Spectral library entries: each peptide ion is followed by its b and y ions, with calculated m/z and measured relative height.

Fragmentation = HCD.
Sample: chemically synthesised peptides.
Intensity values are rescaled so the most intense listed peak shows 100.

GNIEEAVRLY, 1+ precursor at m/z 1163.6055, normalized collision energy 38
172.072[100.0] "b2"
182.081[6.0] "y1"
285.156[84.0] "b3"
295.165[18.0] "y2"
414.198[50.0] "b4"
451.266[33.0] "y3"
543.241[38.0] "b5"
550.335[18.0] "y4"
614.278[62.0] "b6"
621.372[91.0] "y5"
713.346[18.0] "b7"
750.414[70.0] "y6"
869.448[89.0] "b8"
879.457[9.0] "y7"
982.532[17.0] "b9"
992.541[12.0] "y8"
1106.584[3.0] "y9"

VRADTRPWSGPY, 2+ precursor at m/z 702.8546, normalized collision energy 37
182.081[12.0] "y1"
256.177[11.0] "b2"
279.134[87.0] "y2"
327.214[6.0] "b3"
336.155[17.0] "y3"
423.187[5.0] "y4"
442.241[97.0] "b4"
535.281[3.0] "b9 2+"
543.289[4.0] "b5"
563.791[8.0] "b10 2+"
612.318[11.0] "b11 2+"
653.320[5.0] "y11 2+"
699.390[9.0] "b6"
706.320[21.0] "y6"
862.421[7.0] "y7"
963.468[100.0] "y8"
1078.495[14.0] "y9"
1149.532[36.0] "y10"

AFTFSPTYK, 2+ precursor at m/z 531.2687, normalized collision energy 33
147.113[18.0] "y1"
219.113[32.0] "b2"
310.176[20.0] "y2"
320.160[8.0] "b3"
411.224[6.0] "y3"
508.277[54.0] "y4"
595.309[62.0] "y5"
742.377[43.0] "y6"
843.425[100.0] "y7"
990.493[3.0] "y8"

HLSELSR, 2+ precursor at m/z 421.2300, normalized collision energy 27
175.119[8.0] "y1"
251.150[41.0] "b2"
375.235[6.0] "y3"
467.225[3.0] "b4"
504.278[5.0] "y4"
580.309[3.0] "b5"
591.310[100.0] "y5"
667.341[2.0] "b6"
704.394[74.0] "y6"

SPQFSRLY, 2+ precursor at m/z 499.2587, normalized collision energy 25
182.081[12.0] "y1"
185.092[24.0] "b2"
313.151[8.0] "b3"
352.180[7.0] "b6 2+"
407.216[14.0] "y6 2+"
408.722[7.0] "b7 2+"
451.266[4.0] "y3"
455.743[100.0] "y7 2+"
460.219[9.0] "b4"
538.298[32.0] "y4"
685.367[67.0] "y5"
703.352[8.0] "b6"
813.425[54.0] "y6"
816.436[11.0] "b7"

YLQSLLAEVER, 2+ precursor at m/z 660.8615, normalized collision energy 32
175.119[19.0] "y1"
277.155[33.0] "b2"
304.162[7.0] "y2"
358.701[1.0] "y6 2+"
403.230[16.0] "y3"
405.213[13.0] "b3"
492.245[7.0] "b4"
522.788[2.0] "y9 2+"
532.273[26.0] "y4"
603.310[80.0] "y5"
605.329[2.0] "b5"
716.394[89.0] "y6"
829.478[37.0] "y7"
916.510[100.0] "y8"
1044.568[74.0] "y9"
1157.652[5.0] "y10"

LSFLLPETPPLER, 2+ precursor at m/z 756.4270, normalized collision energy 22
348.192[6.0] "b3"
461.276[25.0] "b4"
469.751[4.0] "y8 2+"
526.293[3.0] "y9 2+"
574.360[31.0] "b5"
611.351[7.0] "y5"
656.369[2.0] "y11 2+"
712.399[2.0] "y6"
841.441[1.0] "y7"
901.503[3.0] "b8"
938.494[100.0] "y8"
1051.578[8.0] "y9"
1164.662[2.0] "y10"

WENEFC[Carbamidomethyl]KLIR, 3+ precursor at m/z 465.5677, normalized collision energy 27
175.119[13.0] "y1"
265.195[4.0] "y4 2+"
288.203[15.0] "y2"
316.129[6.0] "b2"
345.210[8.0] "y5 2+"
401.287[25.0] "y3"
418.744[17.0] "y6 2+"
483.266[10.0] "y7 2+"
529.382[14.0] "y4"
540.287[60.0] "y8 2+"
604.808[100.0] "y9 2+"
689.413[15.0] "y5"
836.481[12.0] "y6"
965.524[4.0] "y7"

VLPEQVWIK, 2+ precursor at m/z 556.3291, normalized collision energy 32
147.113[9.0] "y1"
213.160[13.0] "b2"
260.197[4.0] "y2"
446.276[9.0] "y3"
450.253[100.0] "y7 2+"
506.795[2.0] "y8 2+"
545.345[5.0] "y4"
673.403[13.0] "y5"
802.446[13.0] "y6"
899.499[46.0] "y7"

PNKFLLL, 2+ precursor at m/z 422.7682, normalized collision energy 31
132.102[100.0] "y1"
212.103[49.0] "b2"
245.186[62.0] "y2"
300.679[21.0] "b5 2+"
340.198[58.0] "b3"
357.221[8.0] "b6 2+"
374.242[10.0] "y6 2+"
487.266[59.0] "b4"
600.350[88.0] "b5"
633.433[17.0] "y5"
713.434[25.0] "b6"
747.476[26.0] "y6"

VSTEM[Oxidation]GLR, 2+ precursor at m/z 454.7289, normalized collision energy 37
175.119[78.1] "y1"
187.108[53.1] "b2"
246.634[3.1] "y4 2+"
288.203[9.4] "y2"
345.224[87.5] "y3"
361.679[3.1] "y6 2+"
492.260[81.2] "y4"
621.302[53.1] "y5"
722.350[68.8] "y6"
809.382[100.0] "y7"

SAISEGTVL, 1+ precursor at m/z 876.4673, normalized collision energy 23
272.160[9.1] "b3"
359.193[6.8] "b4"
389.239[4.5] "y4"
488.235[22.7] "b5"
518.282[25.0] "y5"
545.257[20.5] "b6"
605.314[43.2] "y6"
646.304[70.5] "b7"
718.398[11.4] "y7"
745.373[100.0] "b8"